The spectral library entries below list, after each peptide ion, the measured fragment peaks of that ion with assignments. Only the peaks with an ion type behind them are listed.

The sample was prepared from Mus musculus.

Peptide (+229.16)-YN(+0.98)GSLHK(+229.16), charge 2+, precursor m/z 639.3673
110.072 204 imm H
136.076 36 imm Y
230.171 999 whole tag
365.240 109 a1
376.277 511 y1
393.235 118 b1
395.205 27 int. GSLH
508.262 394 b2
513.336 355 y2
565.283 91 b3
624.321 149 a4
626.421 77 y3
630.364 30 precursor-H2O++
634.305 48 b4-H2O
652.316 392 b4
713.454 30 y4
737.405 197 a5
747.390 46 b5-H2O
765.401 266 b5
770.475 242 y5
874.466 93 a6
885.503 110 y6
902.460 118 b6
Match confidence: 0.99

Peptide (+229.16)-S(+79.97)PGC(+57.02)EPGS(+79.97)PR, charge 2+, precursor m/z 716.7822
112.088 49 imm R-NH3
158.093 59 y1-NH3
175.120 424 y1
230.171 559 whole tag
254.162 57 y2-H2O
255.146 142 y2-NH3
272.173 999 y2
341.194 68 y3-H3PO4
369.175 89 a1
397.170 358 b1
444.156 67 int. PGC(+57.02)E
495.269 716 y5-H3PO4
551.245 50 b3
624.312 56 y6-H3PO4
667.793 66 precursor-H3PO4++
742.342 151 b5-H3PO4
784.343 59 y7-H3PO4
812.324 50 a5
840.319 93 b5
841.367 108 y8-H3PO4
938.418 573 y9-H3PO4
Match confidence: 0.99